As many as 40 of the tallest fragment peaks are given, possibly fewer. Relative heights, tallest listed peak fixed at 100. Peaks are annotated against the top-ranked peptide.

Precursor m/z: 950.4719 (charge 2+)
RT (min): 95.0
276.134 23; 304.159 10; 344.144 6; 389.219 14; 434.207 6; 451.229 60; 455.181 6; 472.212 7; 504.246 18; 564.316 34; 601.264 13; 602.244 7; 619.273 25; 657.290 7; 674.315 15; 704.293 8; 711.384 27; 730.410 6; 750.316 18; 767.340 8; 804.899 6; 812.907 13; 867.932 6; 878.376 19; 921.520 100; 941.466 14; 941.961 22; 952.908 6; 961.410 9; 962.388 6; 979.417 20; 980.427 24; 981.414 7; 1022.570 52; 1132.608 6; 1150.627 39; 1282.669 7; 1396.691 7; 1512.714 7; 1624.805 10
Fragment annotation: 276.13 = b2, 304.16 = y2, 344.14 = int. LDD, 389.22 = b3, 434.21 = y3-NH3, 451.23 = y3, 504.25 = b4, 564.32 = y4, 601.26 = b5-H2O, 602.24 = b5-NH3, 619.27 = b5, 711.38 = y5, 750.32 = b6, 812.91 = y13 2+, 867.93 = y14-H2O 2+, 878.38 = b7, 921.52 = y7, 941.47 = prec-H2O 2+, 941.96 = prec-NH3 2+, 961.41 = b8-H2O, 962.39 = b8-NH3, 979.42 = b8, 980.43 = b8 isotope, 1022.57 = y8, 1132.61 = y9-H2O, 1150.63 = y9, 1396.69 = y11, 1624.81 = y13
Shortlist:
#1 FQLDDMQTPLFIFER (99%)
PTMs: none
Formula: C88H130N20O25S
Precursor error: +2.9 ppm
Bonds covered: 11 of 14
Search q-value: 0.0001

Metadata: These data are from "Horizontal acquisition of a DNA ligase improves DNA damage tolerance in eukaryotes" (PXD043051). Organism: Adineta vaga. The sample: material: whole animal soluble protein extract. Protein digestion was performed with trypsin. Instrument | timsTOF Pro.